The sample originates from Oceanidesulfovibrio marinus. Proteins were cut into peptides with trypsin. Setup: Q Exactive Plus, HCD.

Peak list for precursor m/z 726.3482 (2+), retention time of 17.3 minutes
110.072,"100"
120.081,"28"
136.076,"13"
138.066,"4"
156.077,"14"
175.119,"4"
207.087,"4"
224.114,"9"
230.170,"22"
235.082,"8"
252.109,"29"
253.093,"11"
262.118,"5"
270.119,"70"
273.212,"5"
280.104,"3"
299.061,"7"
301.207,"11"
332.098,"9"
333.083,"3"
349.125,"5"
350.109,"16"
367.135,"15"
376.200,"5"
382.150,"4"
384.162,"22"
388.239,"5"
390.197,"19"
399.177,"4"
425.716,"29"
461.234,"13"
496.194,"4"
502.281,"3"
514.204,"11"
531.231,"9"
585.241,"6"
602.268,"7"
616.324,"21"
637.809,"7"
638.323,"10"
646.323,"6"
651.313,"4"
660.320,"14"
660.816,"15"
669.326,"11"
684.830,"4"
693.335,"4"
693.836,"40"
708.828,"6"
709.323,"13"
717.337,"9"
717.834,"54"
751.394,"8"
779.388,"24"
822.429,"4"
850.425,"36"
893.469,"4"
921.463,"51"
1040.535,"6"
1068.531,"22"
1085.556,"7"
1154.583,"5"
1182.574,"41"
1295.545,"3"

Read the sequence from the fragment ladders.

The neutral mass calculated from the precursor m/z 726.3482 and charge 2+ is 1450.682 Da.

y series, C-terminal residue first, counted from water plus a proton (19.018):
y2 270.119: +251.101 = possibly H + N
y3 384.162: +114.043 = N
y4 531.231: +147.069 = F
y5 602.268: +71.037 = A
Whole peptide (MH+) minus the last y ion: 849.42 = an open gap

b ladder (N-terminus first), start = proton (1.007):
b1 301.207: +300.200 = A with the terminal +229.16
b2 388.239: +87.032 = S
b ion 502.281: +114.042 = tentatively N, or G + G
b ion 616.324: +114.043 = N
b ion 779.388: +163.064 = Y
b ion 850.425: +71.037 = A
b ion 921.463: +71.038 = A
b ion 1068.531: +147.068 = F
b ion 1182.574: +114.043 = N
Delta (MH+ - H2O - last b): 251.10 = possibly H + N

So far the sequence reads [+229.1629]-AS{114.042}NYAAFN{251.101}, with masses in place of the unread parts.

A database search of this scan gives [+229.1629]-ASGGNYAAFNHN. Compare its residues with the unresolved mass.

The gap of 114.042 is GG, calculated 114.043.
The gap of 251.101 is HN, calculated 251.102.
The whole peptide comes to 1450.679 Da, against 1450.682 measured.

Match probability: 99%
Annotated peaks: 110.07 H immonium; 120.08 F immonium; 136.08 Y immonium; 230.17 intact tag; 252.11 y2-H2O+; 253.09 y2-NH3+; 262.12 internal-FN; 270.12 y2+; 273.21 a1+; 301.21 b1+; 367.14 y3-NH3+; 384.16 y3+; 388.24 b2+; 399.18 internal-FNH; 502.28 b4+; 514.20 y4-NH3+; 531.23 y4+; 585.24 y5-NH3+; 602.27 y5+; 616.32 b5+; 651.31 b11-H2O++; 660.32 b11++; 660.82 b11++ iso1; 717.34 prec-H2O++; 717.83 prec-NH3++; 751.39 a6+; 779.39 b6+; 822.43 a7+; 850.43 b7+; 893.47 a8+; 921.46 b8+; 1040.54 a9+; 1068.53 b9+; 1154.58 a10+; 1182.57 b10+